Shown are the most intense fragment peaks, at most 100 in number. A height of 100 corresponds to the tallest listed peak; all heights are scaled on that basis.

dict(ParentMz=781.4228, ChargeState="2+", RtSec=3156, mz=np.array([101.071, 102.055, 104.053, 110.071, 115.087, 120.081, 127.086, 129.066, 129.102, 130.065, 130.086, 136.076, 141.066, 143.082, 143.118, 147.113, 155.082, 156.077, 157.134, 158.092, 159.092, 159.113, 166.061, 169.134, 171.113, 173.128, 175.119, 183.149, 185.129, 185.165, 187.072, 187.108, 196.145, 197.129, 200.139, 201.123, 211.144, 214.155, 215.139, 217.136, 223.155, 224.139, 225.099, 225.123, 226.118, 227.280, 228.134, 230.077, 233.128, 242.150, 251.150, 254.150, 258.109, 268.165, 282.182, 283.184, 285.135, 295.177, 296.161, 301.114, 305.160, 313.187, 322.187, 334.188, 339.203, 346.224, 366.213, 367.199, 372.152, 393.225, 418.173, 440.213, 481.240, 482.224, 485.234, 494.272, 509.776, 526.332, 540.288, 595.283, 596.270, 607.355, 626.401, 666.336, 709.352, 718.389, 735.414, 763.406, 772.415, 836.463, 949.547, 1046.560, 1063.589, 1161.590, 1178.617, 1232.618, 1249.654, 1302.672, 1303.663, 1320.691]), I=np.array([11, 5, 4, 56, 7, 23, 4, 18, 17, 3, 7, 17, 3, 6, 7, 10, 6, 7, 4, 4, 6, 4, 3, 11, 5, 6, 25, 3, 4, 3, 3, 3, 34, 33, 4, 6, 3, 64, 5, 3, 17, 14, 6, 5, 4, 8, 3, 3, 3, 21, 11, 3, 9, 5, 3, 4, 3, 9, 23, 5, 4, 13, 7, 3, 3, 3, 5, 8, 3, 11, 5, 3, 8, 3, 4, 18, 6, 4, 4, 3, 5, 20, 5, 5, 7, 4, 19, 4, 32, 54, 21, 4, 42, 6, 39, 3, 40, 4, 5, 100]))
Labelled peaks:
ion	m/z
a1	101.071
internal AA-CO	115.087
imm F	120.081
internal AA	143.082
internal IA-CO	157.134
y1-NH3	158.092
y1	175.119
internal IA	185.129
internal AD	187.072
internal LT-H2O	197.129
internal NL-CO	200.139
a2	214.155
internal LT	215.139
b2-H2O	224.139
b2-NH3	225.123
internal NL	228.134
internal DN	230.077
b2	242.150
internal AAD	258.109
b3-H2O	295.177
b3-NH3	296.161
internal ADN	301.114
y2-NH3	305.160
b3	313.187
y2	322.187
b4-H2O	366.213
b4-NH3	367.199
internal AADN	372.152
y3	393.225
b5-H2O	481.240
b5-NH3	482.224
y4	494.272
b6-H2O	595.283
b6-NH3	596.270
y5	607.355
b7-NH3	709.352
y6-NH3	718.389
y6	735.414
precursor-H2O++	772.415
y7	836.463
y8	949.547
y9-NH3	1046.560
y9	1063.589
y10-NH3	1161.590
y10	1178.617
y11-NH3	1232.618
y11	1249.654
y12-H2O	1302.672
y12-NH3	1303.663
y12	1320.691
Rank 1: QIAADNLTQLTAFR, near certain
Elemental formula: C68H112N20O22 | Monoisotopic mass: 1560.8260 Da | Intensity explained: 68% | Bond coverage: 12 of 13 | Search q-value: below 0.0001 | Observed mass: 1560.831 Da

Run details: The peptides result from digestion with trypsin. Frag. method: HCD.